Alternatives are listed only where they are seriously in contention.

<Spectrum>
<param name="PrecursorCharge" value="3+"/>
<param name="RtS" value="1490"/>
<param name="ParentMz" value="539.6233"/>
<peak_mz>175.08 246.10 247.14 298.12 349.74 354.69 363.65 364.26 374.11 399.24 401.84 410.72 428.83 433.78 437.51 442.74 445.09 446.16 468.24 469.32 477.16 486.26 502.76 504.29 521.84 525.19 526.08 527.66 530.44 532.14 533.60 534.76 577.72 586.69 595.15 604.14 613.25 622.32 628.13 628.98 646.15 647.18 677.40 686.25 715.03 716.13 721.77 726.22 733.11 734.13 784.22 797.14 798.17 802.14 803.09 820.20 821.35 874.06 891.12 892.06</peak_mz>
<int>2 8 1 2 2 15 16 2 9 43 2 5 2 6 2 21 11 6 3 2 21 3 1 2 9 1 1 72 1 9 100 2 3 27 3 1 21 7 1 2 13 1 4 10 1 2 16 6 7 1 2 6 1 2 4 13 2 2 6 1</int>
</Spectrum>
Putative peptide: [+229.1629]-APQSLASSNSAQAR
Match confidence: very high
Elemental formula: C63[13C]4H114N21[15N]O24
Calculated monoisotopic mass: 1615.8481 Da
Precursor mass error: -0.0 ppm
Matched intensity: 74%
Bond coverage: 10 of 13
Protein match: Neuronal migration protein doublecortin (Dcx, O88809)
Residues: 158-171
Peaks accounted for:
* 175.08 = y1
* 246.10 = y2
* 363.65 = b5²⁺
* 374.11 = y3
* 399.24 = b6²⁺
* 410.72 = y8²⁺
* 433.78 = b7-H2O²⁺
* 442.74 = b7²⁺
* 445.09 = y4
* 477.16 = b8-H2O²⁺
* 486.26 = b8²⁺
* 532.14 = y5
* 533.60 = precursor-H2O³⁺
* 577.72 = b10-H2O²⁺
* 586.69 = b10²⁺
* 595.15 = b4-H2O
* 613.25 = b4
* 622.32 = b11²⁺
* 646.15 = y6
* 647.18 = y6+i
* 677.40 = b12-H2O²⁺
* 686.25 = b12²⁺
* 716.13 = y7-NH3
* 721.77 = b13²⁺
* 726.22 = b5
* 733.11 = y7
* 734.13 = y7+i
* 797.14 = b6
* 798.17 = b6+i
* 820.20 = y8
* 821.35 = y8+i
* 891.12 = y9
* 892.06 = y9+i

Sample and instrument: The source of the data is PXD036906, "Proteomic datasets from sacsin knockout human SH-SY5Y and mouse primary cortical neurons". Sampled organism(s): Mus musculus. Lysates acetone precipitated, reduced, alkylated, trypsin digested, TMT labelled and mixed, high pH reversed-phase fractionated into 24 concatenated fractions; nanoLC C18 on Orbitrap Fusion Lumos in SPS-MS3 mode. Protein cleavage by trypsin. Peptide fragmentation: CID. Fragments were measured at unit resolution, so match them within 0.5 m/z.